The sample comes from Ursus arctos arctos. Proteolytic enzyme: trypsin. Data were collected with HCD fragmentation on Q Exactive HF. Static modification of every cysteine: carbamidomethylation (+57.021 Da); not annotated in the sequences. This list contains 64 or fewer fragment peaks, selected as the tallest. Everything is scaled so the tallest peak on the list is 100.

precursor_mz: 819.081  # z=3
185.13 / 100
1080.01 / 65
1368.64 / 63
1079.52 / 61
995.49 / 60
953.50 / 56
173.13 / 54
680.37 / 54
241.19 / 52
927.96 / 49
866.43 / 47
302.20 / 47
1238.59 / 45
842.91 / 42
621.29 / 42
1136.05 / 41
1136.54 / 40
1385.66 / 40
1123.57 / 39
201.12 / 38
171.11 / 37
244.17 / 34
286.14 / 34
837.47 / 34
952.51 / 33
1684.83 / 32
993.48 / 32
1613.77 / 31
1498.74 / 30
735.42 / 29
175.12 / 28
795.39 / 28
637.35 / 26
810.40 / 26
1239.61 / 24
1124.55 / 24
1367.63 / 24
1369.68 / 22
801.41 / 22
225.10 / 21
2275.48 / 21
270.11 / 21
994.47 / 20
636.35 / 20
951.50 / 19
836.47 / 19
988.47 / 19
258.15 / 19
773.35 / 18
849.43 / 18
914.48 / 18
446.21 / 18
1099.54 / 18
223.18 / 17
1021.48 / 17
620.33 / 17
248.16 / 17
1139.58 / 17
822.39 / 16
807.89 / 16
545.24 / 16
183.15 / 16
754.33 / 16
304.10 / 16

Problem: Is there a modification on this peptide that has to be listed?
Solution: No, none to report.

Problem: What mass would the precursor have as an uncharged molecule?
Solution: 2454.221 Da, calculated as (m/z − 1.00728) × 3.

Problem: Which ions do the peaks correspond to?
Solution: y1 175.12; y6 680.37; y7 795.39; y8 866.43; y9 995.49; y10 1123.57; y11 1238.59; y12 1385.66; y13 1498.74; y14 1613.77; y15 1684.83; y15^2 842.91; y17^2 927.96; y18^2 993.48; y20^2 1079.52; y21^2 1136.05; b2 185.13; y5-H2O^2 258.15; y12-NH3 1368.64; b16-NH3^2 822.39; int. LG 171.11; int. LGD 286.14; int. GDM 304.10

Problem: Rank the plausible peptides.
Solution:
- AILGDMGIADLFDKEADFSGITR (prob. 0.99)

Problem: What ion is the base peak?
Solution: The ion observed at m/z 185.13 is b2. It represents the first 2 residues (AI), charge 1+.